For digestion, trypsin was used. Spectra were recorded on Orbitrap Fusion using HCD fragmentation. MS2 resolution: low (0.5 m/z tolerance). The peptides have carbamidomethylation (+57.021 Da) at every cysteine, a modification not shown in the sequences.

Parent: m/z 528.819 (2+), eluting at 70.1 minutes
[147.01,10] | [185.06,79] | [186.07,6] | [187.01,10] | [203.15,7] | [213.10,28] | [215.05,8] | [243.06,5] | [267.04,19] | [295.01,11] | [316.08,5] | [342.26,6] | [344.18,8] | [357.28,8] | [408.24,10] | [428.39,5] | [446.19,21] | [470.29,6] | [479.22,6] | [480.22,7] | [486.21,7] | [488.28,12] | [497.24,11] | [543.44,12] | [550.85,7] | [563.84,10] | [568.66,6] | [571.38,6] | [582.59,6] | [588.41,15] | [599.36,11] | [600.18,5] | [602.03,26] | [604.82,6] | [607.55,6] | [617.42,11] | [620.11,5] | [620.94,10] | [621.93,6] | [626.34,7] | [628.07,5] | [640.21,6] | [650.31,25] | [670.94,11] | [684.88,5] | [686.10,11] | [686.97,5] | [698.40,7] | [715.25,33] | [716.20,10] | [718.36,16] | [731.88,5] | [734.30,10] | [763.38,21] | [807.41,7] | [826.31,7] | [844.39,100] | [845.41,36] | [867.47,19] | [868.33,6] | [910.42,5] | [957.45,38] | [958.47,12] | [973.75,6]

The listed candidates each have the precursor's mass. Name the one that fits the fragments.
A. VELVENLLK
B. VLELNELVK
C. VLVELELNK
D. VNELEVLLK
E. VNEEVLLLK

Result: B, VLELNELVK.

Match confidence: 0.99
Interpreted peaks: 147.01 [y1+] | 185.06 [a2+] | 213.10 [b2+] | 479.22 [y8++] | 488.28 [y4+] | 715.25 [y6+] | 716.20 [y6+ isotope] | 826.31 [y7-H2O+] | 844.39 [y7+] | 845.41 [y7+ isotope] | 910.42 [b8+] | 957.45 [y8+] | 958.47 [y8+ isotope]